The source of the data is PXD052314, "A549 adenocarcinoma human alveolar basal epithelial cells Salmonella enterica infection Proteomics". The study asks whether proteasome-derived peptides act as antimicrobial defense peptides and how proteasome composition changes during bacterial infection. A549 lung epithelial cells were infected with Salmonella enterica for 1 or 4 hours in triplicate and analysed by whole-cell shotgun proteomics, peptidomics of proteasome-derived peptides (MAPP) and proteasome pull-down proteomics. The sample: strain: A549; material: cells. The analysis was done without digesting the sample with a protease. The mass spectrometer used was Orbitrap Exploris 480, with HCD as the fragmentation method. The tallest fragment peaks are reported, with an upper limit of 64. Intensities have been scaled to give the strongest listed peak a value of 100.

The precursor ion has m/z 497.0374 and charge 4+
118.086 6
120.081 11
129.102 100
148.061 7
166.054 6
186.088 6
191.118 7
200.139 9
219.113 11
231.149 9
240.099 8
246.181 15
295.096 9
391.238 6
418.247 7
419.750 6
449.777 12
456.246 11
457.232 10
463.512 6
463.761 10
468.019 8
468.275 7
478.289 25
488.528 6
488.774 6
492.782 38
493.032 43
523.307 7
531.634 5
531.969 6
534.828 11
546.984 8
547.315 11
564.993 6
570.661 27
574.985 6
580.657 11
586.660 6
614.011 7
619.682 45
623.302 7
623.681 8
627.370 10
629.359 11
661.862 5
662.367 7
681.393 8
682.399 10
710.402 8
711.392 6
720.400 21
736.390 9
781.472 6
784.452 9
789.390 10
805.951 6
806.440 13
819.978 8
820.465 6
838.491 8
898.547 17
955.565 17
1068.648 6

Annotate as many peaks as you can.
y1 = 118.086; imm. F = 120.081; internal GQ = 186.088; internal FA-CO = 191.118; internal AK = 200.139; internal FA = 219.113; y2 = 246.181; b4 = 418.247; y8 2+ = 449.777; y9 2+ = 478.289; p-NH3 4+ = 492.782; p-NH3 4+ M+1 = 493.032; y15 3+ = 523.307; y10 2+ = 534.828; y16 3+ = 546.984; y16 3+ M+1 = 547.315; y17 3+ = 570.661; b17 3+ = 580.657; y18 3+ = 619.682; y12 2+ = 627.370; y14-H2O 2+ = 711.392; y14 2+ = 720.400; y15 2+ = 784.452; b16 2+ = 806.440; y16 2+ = 819.978; y8 = 898.547; y9 = 955.565; y10 = 1068.648

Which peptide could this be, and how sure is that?
KFAAKGEGQLGPAERAKKV, probability 0.99

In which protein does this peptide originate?
Elongation factor 2 (EEF2, P13639, Homo sapiens), residues 235 to 253.

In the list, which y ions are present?
y1, y2, y8, y9, y10, y12, y14, y15, y16, y17 and y18.

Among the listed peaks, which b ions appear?
b4, b16 and b17.